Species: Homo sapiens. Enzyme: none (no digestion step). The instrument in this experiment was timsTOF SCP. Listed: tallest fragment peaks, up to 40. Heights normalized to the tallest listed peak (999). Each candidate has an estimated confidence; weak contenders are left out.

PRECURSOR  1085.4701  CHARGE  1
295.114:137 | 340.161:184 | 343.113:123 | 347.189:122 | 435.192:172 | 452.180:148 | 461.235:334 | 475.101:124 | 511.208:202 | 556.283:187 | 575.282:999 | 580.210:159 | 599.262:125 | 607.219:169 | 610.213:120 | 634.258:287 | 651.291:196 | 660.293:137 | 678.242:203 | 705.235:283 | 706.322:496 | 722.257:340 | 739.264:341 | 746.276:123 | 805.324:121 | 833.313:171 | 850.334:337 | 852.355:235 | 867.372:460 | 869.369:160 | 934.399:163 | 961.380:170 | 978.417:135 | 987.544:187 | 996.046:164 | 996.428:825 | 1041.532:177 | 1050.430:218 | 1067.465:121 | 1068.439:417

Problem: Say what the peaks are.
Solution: 347.189 is y3 | 461.235 is y4 | 575.282 is y5 | 706.322 is y6 | 869.369 is y7 | 739.264 is b6 | 867.372 is b7 | 996.428 is b8 | 852.355 is y7-NH3 | 607.219 is b5-H2O | 722.257 is b6-NH3 | 850.334 is b7-NH3 | 978.417 is b8-H2O | 1067.465 is prec-H2O | 1068.439 is prec-NH3 | 295.114 is int(YM)

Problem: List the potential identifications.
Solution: SEYMNNKEA
Chance of being right: 99%

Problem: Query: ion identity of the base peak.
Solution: The identity of the m/z 575.282 peak is y5: the last 5 residues (NNKEA), charge 1+.

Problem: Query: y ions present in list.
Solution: y3, y4, y5, y6 and y7.

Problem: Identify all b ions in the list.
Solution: b6, b7 and b8.

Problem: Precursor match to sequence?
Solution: Theoretical m/z 1085.4568; mass error +12.3 ppm.